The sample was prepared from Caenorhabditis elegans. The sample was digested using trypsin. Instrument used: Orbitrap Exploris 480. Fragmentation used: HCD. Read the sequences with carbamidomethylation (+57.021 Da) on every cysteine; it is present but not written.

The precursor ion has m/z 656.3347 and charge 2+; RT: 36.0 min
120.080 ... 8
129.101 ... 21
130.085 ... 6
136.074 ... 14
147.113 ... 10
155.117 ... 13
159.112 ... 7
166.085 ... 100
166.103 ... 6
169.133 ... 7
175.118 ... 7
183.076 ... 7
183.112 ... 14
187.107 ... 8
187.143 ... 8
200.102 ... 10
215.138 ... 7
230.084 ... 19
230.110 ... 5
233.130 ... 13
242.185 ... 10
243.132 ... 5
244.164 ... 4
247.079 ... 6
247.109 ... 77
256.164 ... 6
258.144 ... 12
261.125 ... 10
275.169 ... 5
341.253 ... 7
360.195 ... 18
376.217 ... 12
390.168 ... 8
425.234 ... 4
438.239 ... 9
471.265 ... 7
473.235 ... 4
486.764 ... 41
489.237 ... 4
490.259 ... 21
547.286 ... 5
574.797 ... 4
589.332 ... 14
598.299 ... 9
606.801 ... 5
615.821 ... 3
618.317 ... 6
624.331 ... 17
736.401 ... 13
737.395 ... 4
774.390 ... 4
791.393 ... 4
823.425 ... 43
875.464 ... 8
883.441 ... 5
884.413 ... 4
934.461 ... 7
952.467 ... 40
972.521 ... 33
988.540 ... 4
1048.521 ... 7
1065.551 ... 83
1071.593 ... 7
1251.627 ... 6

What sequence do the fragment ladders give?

At charge 2+, a precursor m/z of 656.3347 gives a neutral mass of 1310.655 Da.

We read the y series from the C-terminus, starting from water plus a proton (19.018):
y1 147.113: +128.095 = K
y2 275.169: +128.056 = Q
y3 376.217: +101.048 = T
y4 490.259: +114.042 = N
y5 589.332: +99.073 = V
y6 736.401: +147.069 = F
y7 823.425: +87.024 = S
y8 952.467: +129.042 = E
y9 1065.551: +113.084 = L/I
MH+ exceeds the last y ion by 246.11, corresponding to a gap (could be M(+15.99) + V, in either order)

In the b series, reading runs from the N-terminus and begins at a proton (1.007):
b2 247.109: +246.102 = a gap (could be M(+15.99) + V, in either order)
b3 360.195: +113.086 = L/I
b4 489.237: +129.042 = E

Partial sequence: <gap 246.102>LESFVNTQK. Each L may be isoleucine.

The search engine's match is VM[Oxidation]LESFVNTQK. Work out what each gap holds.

VM[Oxidation] weighs 246.104, for the gap of 246.102.
Total: 1310.654 Da calculated, 1310.655 Da from the precursor.

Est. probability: 99%
Fragment matches: y1 +K (147.11), y2 +Q (275.17), y3 +T (376.22), y4 +N (490.26), y5 +V (589.33), y6 +F (736.40), y7 +S (823.43), y8 +E (952.47), y9 +L (1065.55), y10++ +M[Oxidation] (606.80), b2 +VM[Oxidation] (247.11), b3 +L (360.20), b4 +E (489.24), y1-H2O (129.10), y1-NH3 (130.09), y2-NH3 (258.14), y4-NH3 (473.24), y8-H2O (934.46), y9-NH3 (1048.52), y10-CH4SO++ (574.80), b2-CH4SO (183.11), b4-CH4SO (425.23), prec-CH4SO++ (624.33), internal LE-CO (215.14), internal M[Oxidation]L-CO (233.13), internal LE (243.13), internal M[Oxidation]L (261.13), internal M[Oxidation]LE (390.17), immonium F (120.08)